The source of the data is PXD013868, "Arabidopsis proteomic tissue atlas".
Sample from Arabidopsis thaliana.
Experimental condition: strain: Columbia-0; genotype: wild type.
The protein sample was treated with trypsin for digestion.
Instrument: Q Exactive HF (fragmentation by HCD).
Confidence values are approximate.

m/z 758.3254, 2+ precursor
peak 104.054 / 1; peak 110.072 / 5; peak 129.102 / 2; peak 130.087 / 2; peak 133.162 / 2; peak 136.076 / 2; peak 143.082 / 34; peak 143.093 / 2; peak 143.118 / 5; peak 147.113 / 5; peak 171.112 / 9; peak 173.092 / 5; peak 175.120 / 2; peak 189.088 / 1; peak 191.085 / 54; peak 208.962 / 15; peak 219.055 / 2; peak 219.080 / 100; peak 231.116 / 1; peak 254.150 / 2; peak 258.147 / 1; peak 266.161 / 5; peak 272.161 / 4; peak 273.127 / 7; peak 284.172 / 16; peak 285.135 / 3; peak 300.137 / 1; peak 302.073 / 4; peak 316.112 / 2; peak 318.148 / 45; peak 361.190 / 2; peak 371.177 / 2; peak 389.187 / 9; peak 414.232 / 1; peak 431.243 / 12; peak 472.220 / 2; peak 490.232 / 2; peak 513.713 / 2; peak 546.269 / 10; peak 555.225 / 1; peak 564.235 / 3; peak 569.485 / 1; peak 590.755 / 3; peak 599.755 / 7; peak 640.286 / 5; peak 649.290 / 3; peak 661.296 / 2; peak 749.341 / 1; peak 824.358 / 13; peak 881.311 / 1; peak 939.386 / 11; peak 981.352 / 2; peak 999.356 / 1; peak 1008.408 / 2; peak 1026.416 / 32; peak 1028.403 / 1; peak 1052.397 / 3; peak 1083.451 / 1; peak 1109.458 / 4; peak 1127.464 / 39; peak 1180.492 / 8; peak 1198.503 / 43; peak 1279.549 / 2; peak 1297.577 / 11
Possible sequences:
1. SMVATSDYDDFHK (0.99)
Precursor mass error: +1.0 ppm
Bonds covered: 11 of 12
Fragment annotation: 219.080: b2, 191.085: a2, 318.148: b3, 1198.503: y10, 1127.464: y9, 1026.416: y8, 284.172: y2, 824.358: y6, 431.243: y3, 1297.577: y11, 939.386: y7, 546.269: y4, 389.187: b4, 171.112: internal VA, 1180.492: y10-H2O, 599.755: y10 2+, 147.113: y1, 266.161: y2-H2O, 143.118: internal VA-CO, 173.092: internal AT, 110.072: immonium H, 640.286: y11-H2O 2+, 272.161: internal VAT, 1109.458: y9-H2O, 649.290: y11 2+, 590.755: y10-H2O 2+, 285.135: internal FH, 564.235: y9 2+, 661.296: y5, 136.076: immonium Y, 472.220: b5-H2O, 129.102: y1-H2O, 1279.549: y11-H2O, 1008.408: y8-H2O, 361.190: a4, 513.713: y8 2+, 130.087: y1-NH3, 371.177: b4-H2O, 254.150: internal VAT-H2O, 490.232: b5, 231.116: internal MV, 300.137: b3-H2O, 189.088: internal TS, 104.054: immonium M